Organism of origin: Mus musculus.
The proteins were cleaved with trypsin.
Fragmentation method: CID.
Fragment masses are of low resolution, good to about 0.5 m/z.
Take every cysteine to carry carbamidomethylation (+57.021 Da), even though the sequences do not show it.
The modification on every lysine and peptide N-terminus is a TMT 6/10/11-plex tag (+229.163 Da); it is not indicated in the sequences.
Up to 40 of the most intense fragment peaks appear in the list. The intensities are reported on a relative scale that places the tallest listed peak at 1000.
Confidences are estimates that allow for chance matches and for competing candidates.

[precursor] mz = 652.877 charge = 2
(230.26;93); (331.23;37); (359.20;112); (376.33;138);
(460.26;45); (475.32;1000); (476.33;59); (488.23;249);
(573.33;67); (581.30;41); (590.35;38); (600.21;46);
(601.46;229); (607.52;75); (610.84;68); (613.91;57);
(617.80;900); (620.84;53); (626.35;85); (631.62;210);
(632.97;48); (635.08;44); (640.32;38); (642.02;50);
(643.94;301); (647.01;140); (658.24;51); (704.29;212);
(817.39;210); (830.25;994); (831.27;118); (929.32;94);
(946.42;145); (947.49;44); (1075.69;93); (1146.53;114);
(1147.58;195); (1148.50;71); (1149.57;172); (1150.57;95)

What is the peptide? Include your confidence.
- EELGGDVK (99%)

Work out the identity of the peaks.
| m/z | ion |
|---|---|
| 376.33 | y1 |
| 475.32 | y2 |
| 590.35 | y3 |
| 647.01 | y4 |
| 704.29 | y5 |
| 817.39 | y6 |
| 946.42 | y7 |
| 359.20 | b1 |
| 488.23 | b2 |
| 601.46 | b3 |
| 658.24 | b4 |
| 830.25 | b6 |
| 929.32 | b7 |
| 640.32 | b4-H2O |
| 331.23 | a1 |
| 460.26 | a2 |
| 643.94 | parent-H2O 2+ |
| 476.33 | y2 13C |
| 831.27 | b6 13C |
| 947.49 | y7 13C |

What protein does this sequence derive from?
Lysine-specific demethylase 5C (Kdm5c, P41230), residues 275 to 282.